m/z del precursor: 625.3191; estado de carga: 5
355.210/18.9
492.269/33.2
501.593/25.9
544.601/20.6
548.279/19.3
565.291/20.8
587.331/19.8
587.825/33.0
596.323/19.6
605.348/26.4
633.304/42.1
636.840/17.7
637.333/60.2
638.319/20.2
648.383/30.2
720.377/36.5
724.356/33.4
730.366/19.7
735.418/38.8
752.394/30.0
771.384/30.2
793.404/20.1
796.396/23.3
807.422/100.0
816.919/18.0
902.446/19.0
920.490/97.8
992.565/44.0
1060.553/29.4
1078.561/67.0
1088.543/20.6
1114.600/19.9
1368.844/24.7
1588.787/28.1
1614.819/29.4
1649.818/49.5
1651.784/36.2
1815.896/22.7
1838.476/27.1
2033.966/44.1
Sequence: KVADALT(-18.01)NAVAHVDDM(+15.99)PNALSALSDLHAHK
Reliability: speculative
Also possible: KVAD(-18.01)ALTNAVAHVDDM(+15.99)PNALSALSDLHAHK (speculative)
The site of the modification is ambiguous.
Measured neutral mass: 3121.559 Da
Matched peaks (top candidate): y3 = 355.210; y4 = 492.269; b15+++ = 501.593; b12++ = 587.331; y11-NH3++ = 587.825; y11++ = 596.323; y5 = 605.348; y6 = 720.377; y7 = 807.422; y8 = 920.490; y10-H2O = 1060.553; y10 = 1078.561; b16 = 1649.818

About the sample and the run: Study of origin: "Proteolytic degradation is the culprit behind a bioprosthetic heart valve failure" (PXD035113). Species sampled: Homo sapiens. The digestion used trypsin. Instrument | maXis.